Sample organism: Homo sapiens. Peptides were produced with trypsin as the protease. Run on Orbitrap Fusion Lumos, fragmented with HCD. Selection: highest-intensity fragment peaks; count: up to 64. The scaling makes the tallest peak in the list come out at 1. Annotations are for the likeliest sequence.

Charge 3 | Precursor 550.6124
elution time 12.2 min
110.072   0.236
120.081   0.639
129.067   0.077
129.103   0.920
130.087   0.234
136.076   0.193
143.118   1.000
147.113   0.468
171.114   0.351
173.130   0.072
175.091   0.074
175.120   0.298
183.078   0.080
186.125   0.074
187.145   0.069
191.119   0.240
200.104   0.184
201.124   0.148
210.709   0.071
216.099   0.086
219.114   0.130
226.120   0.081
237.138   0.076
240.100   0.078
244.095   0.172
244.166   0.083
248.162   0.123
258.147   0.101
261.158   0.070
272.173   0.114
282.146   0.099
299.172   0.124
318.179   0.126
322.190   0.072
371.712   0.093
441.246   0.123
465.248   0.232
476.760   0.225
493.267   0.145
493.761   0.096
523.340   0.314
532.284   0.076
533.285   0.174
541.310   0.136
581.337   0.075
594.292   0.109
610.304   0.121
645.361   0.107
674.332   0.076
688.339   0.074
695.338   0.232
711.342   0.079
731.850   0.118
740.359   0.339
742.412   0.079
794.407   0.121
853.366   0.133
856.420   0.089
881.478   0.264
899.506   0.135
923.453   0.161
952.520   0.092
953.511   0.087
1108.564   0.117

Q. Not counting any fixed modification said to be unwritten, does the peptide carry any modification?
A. No.

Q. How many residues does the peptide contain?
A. Number of residues: 15.

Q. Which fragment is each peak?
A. 120.081 immonium F; 129.103 y1-H2O; 130.087 y1-NH3; 143.118 a2; 147.113 y1; 171.114 b2; 173.130 int. VT-CO; 186.125 int. GK; 201.124 int. VT; 216.099 int. NE-CO; 244.095 int. NE; 258.147 int. KE; 261.158 y2; 318.179 y3; 465.248 y4; 594.292 y5; 610.304 y11-NH3 2+; 674.332 y12-H2O 2+; 695.338 y6; 731.850 y13-NH3 2+; 740.359 y13 2+; 794.407 y7; 856.420 b8; 923.453 y8; 1108.564 y10

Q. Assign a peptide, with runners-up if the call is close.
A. AVNEQGKEVTEFGNK
Certainty: 99%

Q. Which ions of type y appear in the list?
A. y1, y2, y3, y4, y5, y6, y7, y8, y10 and y13.

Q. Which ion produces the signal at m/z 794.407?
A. m/z 794.407 is labelled y7, which refers to the last 7 residues (VTEFGNK), charge 1+.

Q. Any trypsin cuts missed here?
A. 1 altogether: after K7.

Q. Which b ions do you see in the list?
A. b2 and b8.